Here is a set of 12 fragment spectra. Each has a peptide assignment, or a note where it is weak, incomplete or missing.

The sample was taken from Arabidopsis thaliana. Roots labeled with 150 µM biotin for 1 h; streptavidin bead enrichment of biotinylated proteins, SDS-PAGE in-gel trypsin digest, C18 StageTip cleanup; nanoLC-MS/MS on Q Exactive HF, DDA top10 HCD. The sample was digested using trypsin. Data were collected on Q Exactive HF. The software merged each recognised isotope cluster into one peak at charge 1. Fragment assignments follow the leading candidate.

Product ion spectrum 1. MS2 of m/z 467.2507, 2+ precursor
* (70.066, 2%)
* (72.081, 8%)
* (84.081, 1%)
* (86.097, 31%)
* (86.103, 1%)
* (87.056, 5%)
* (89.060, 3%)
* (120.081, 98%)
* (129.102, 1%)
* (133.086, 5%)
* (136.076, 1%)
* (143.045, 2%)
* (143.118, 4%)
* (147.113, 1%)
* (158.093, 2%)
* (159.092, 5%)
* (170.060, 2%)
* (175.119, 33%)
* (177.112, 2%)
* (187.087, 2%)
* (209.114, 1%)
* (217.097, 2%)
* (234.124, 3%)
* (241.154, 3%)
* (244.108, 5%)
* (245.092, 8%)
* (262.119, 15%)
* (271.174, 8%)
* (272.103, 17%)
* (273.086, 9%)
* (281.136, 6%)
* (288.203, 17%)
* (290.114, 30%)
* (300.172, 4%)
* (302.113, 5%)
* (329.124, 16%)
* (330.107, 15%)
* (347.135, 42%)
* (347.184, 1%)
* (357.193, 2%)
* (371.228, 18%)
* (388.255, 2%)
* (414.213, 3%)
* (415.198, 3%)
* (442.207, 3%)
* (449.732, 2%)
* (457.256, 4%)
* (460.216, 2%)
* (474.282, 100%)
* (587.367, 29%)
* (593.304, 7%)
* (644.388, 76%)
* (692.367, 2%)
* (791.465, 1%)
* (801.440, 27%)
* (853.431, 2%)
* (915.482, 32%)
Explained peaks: none made
Sequences that fit: unknown
Neutral mass: 932.487 Da

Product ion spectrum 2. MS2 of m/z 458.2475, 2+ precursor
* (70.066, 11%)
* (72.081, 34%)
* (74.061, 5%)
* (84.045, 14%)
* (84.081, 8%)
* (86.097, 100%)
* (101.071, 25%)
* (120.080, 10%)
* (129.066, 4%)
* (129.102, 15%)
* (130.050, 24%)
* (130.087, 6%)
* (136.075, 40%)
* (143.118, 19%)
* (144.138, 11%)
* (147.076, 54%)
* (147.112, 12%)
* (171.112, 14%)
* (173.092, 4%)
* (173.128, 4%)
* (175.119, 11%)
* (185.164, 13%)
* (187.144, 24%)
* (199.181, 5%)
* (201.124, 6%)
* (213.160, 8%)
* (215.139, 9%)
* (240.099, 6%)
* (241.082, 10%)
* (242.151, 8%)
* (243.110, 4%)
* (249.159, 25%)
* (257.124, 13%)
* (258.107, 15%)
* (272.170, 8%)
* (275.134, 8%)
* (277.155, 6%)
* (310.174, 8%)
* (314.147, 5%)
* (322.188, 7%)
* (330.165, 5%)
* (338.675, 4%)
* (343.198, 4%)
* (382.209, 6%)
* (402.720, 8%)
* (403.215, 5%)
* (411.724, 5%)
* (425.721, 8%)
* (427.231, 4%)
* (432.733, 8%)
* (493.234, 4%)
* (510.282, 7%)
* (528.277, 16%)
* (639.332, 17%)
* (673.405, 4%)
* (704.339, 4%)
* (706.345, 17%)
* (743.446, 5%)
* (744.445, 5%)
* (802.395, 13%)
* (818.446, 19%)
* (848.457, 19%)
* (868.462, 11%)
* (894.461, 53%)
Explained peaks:
84.045,imm. E-H2O
84.081,imm. K-NH3
86.097,imm. L/I
129.102,y1-H2O
130.087,y1-NH3
136.075,imm. Y
147.112,y1
249.159,a2
277.155,b2
310.174,y2
330.165,int. ESL
493.234,b4
510.282,y4
639.332,y5
802.395,y6
Sequences that fit:
1. LYESLYK [probable]
2. TLQNALQQ [outside chance]
The fragments do not clearly separate these candidates.
PTMs: none | Formula: C44H66N8O13 | Mass error: +6.0 ppm | Cleavages seen: 6 of 6 | Neutral mass: 914.480 Da

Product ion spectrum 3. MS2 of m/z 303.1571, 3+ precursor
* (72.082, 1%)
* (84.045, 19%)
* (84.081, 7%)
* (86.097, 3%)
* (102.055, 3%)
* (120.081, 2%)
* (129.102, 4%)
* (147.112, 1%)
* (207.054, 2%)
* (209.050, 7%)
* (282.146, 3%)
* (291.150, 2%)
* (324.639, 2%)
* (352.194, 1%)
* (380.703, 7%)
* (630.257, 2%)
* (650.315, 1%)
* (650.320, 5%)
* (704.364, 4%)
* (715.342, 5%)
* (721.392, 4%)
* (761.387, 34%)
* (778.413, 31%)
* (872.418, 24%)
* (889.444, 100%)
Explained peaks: none made
Sequences that fit: unassigned
Neutral mass: 906.449 Da

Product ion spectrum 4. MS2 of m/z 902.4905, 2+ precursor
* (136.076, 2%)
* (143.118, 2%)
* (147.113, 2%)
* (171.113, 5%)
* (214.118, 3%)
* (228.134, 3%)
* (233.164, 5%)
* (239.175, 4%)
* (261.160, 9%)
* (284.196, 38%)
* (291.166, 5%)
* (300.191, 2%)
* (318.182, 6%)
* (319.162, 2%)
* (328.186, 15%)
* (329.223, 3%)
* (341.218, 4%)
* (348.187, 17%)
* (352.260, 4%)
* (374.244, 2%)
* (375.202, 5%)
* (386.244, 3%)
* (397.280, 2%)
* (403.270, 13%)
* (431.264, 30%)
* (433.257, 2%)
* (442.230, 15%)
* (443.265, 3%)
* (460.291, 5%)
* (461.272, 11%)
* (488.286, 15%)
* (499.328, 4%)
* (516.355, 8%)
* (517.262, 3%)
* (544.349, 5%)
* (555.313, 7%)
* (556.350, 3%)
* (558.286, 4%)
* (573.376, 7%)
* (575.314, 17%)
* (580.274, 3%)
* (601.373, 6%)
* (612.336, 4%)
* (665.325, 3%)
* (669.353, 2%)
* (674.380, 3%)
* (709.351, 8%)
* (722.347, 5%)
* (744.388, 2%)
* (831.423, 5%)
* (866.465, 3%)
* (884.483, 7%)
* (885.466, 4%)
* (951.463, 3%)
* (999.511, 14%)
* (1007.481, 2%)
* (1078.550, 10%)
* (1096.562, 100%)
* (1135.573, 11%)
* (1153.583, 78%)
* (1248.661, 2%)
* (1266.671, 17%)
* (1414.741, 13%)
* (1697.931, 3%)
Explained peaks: none made
Sequences that fit: no reliable match
Neutral mass: 1802.966 Da

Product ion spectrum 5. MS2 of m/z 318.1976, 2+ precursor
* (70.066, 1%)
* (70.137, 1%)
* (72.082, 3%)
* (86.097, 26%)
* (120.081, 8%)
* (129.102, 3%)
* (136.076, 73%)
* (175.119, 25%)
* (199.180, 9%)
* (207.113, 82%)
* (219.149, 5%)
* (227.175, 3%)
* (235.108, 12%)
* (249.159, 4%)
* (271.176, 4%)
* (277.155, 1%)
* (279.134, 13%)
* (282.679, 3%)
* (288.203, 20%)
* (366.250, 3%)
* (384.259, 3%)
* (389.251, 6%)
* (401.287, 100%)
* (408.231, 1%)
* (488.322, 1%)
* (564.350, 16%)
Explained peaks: none made
Sequences that fit: no reliable match
Neutral mass: 634.381 Da

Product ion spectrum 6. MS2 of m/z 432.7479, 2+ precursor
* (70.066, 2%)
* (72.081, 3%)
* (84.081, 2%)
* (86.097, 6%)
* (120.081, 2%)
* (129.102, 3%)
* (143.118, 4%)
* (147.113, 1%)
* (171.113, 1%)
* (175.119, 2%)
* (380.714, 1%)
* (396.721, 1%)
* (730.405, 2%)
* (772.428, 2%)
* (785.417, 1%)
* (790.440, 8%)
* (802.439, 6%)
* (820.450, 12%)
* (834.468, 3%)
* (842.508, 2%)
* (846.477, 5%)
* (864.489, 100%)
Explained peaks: none made
Sequences that fit: unassigned
Neutral mass: 863.481 Da

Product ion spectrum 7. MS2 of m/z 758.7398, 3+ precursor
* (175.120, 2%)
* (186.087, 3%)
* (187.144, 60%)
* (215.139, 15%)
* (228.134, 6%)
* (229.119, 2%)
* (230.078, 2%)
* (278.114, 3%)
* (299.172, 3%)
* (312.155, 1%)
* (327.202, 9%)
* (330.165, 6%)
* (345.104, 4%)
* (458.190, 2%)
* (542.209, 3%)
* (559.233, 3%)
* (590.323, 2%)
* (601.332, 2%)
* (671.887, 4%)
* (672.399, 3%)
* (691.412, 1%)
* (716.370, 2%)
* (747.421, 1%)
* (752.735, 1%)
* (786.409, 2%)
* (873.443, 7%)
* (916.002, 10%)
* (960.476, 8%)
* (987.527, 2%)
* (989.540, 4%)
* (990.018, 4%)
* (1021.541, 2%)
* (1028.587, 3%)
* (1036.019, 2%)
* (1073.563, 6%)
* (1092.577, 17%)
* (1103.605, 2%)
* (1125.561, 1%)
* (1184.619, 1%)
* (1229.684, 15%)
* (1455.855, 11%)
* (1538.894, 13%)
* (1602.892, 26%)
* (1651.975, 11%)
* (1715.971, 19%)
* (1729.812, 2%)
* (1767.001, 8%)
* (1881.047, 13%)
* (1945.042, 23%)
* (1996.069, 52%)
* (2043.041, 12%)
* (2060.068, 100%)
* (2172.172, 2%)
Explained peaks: none made
Sequences that fit: not identified
Neutral mass: 2273.198 Da

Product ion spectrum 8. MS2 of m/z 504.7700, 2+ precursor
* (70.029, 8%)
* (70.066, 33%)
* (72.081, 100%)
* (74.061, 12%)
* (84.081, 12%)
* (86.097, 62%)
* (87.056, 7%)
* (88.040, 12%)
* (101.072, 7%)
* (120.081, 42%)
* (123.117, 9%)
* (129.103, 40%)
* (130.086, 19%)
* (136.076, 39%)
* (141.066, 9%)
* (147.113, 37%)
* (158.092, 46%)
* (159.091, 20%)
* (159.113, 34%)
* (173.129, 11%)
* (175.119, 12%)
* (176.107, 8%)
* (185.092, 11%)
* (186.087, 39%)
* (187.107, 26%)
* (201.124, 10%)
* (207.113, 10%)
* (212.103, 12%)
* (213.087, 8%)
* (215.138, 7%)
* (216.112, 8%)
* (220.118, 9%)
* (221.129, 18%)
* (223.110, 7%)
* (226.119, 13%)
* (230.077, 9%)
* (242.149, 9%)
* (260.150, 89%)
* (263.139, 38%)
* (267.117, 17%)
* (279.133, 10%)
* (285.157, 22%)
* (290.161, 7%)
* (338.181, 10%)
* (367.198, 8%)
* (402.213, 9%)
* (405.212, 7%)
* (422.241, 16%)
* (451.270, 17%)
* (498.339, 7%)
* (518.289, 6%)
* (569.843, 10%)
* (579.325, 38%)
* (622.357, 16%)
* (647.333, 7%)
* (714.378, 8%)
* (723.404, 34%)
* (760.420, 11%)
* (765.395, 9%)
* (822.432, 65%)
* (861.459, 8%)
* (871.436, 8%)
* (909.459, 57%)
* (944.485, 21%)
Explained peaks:
72.081,imm. V
86.097,imm. L/I
101.072,imm. Q
136.076,imm. Y
158.092,y1-NH3
159.091,imm. W
159.113,a2
175.119,y1
187.107,b2
226.119,b3-H2O
242.149,int. QL
290.161,y4++
338.181,y2
405.212,int. QLY
451.270,y3
579.325,y4
765.395,y5
822.432,y6
909.459,y7
Sequences that fit:
1. VSGWQLYR [secure]
PTMs: none | Formula: C47H69N13O12 | Mass error: +6.5 ppm | Cleavages seen: 7 of 7 | Neutral mass: 1007.525 Da

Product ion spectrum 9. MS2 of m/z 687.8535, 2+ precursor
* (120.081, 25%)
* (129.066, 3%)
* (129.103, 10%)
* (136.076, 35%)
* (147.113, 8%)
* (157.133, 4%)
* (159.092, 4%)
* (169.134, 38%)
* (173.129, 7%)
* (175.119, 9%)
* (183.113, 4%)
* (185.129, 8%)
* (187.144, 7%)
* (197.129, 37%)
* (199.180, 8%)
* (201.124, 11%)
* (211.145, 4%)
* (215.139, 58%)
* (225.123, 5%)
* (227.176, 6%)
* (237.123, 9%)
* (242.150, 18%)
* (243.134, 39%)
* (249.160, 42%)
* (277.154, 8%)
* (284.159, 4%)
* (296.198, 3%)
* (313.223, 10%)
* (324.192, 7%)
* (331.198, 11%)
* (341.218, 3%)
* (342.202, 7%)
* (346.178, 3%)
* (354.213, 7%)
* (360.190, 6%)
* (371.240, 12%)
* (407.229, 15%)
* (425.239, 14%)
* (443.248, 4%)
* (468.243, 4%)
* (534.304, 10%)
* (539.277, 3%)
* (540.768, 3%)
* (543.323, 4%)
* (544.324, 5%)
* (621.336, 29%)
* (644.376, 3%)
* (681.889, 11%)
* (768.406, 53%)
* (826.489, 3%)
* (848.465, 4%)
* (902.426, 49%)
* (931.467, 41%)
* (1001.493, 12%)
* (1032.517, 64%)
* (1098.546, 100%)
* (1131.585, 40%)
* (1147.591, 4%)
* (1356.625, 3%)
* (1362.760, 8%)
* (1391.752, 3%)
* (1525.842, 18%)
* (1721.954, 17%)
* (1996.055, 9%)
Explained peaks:
120.081,imm. F
136.076,imm. Y
169.134,int. PV-CO
173.129,int. VT-CO
175.119,y1
183.113,int. VT-H2O
197.129,int. PV
201.124,int. VT
215.139,a2
225.123,b2-H2O
243.134,b2
324.192,b3-H2O
342.202,b3
354.213,y3-NH3
360.190,int. YPV
371.240,y3
425.239,b4-H2O
443.248,b4
534.304,y4
621.336,y5
768.406,y6
931.467,y7
1032.517,y8
1131.585,y9
Sequences that fit:
1. EIVTYFSYPVR with an M+1 precursor [probable]
PTMs: none | Formula: C66H96N14O18 | Cleavages seen: 8 of 10 | Neutral mass: 1373.692 Da (M+1 peak)

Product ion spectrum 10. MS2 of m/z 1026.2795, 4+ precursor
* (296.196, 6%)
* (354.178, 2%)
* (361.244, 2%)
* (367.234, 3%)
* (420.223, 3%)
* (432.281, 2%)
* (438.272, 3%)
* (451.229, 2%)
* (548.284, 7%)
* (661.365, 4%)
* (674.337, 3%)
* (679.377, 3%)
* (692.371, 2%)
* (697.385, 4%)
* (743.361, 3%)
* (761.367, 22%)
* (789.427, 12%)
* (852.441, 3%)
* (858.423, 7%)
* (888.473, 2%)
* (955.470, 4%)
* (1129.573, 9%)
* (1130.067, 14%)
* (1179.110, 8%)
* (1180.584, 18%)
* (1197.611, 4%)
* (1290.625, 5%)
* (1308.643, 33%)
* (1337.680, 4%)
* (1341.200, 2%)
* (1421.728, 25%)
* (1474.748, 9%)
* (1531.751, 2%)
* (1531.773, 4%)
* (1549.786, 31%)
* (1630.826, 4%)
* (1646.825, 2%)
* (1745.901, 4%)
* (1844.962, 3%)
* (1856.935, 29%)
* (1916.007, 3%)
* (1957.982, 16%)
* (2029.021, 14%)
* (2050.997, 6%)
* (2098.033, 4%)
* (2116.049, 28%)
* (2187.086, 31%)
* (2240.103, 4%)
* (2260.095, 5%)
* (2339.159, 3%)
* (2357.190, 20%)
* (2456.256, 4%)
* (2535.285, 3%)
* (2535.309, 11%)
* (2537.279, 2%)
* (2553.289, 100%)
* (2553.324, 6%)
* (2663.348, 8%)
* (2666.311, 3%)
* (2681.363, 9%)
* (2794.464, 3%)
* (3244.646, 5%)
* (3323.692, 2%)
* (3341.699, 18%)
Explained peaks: none made
Sequences that fit: no peptide assigned
Neutral mass: 4101.089 Da

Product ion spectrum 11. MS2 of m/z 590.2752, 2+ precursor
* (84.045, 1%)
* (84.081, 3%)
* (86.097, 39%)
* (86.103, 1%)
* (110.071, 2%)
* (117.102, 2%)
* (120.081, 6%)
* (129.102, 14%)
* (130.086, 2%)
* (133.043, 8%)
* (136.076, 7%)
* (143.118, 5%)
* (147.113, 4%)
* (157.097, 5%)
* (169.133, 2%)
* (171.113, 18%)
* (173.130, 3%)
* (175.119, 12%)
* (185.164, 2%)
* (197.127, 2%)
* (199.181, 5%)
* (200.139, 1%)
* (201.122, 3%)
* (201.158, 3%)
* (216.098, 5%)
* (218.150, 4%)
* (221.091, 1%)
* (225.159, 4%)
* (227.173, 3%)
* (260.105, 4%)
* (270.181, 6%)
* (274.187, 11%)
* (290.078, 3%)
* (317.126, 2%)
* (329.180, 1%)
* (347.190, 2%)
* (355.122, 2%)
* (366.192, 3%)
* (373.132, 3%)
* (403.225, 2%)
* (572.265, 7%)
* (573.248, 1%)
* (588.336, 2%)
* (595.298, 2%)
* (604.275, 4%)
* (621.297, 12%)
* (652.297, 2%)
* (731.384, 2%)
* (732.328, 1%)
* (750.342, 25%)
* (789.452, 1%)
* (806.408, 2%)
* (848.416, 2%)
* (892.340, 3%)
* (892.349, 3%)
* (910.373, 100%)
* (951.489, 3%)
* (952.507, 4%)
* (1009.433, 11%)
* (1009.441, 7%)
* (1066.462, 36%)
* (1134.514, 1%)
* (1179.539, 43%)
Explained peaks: none made
Sequences that fit: unidentified
Neutral mass: 1178.536 Da

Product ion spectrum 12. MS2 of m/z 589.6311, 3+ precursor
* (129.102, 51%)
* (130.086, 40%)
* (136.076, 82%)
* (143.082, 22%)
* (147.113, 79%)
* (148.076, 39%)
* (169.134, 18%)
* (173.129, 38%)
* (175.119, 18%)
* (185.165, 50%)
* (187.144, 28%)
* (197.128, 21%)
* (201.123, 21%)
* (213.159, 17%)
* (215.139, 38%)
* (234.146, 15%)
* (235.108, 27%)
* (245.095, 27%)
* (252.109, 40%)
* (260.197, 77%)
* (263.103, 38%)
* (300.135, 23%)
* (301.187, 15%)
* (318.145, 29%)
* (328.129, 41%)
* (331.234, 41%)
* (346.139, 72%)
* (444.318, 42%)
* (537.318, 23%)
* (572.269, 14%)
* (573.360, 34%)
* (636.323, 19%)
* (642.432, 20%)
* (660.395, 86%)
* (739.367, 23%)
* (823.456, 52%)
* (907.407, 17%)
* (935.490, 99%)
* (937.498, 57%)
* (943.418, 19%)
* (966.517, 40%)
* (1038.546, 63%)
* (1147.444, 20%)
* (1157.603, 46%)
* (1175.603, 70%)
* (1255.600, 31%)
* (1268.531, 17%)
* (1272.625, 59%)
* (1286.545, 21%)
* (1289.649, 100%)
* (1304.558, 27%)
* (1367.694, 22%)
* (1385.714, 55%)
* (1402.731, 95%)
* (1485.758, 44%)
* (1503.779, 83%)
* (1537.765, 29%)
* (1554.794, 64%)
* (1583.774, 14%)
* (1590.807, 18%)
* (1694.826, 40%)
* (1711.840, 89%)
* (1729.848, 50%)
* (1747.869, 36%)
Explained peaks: none made
Sequences that fit: no peptide assigned
Neutral mass: 1765.871 Da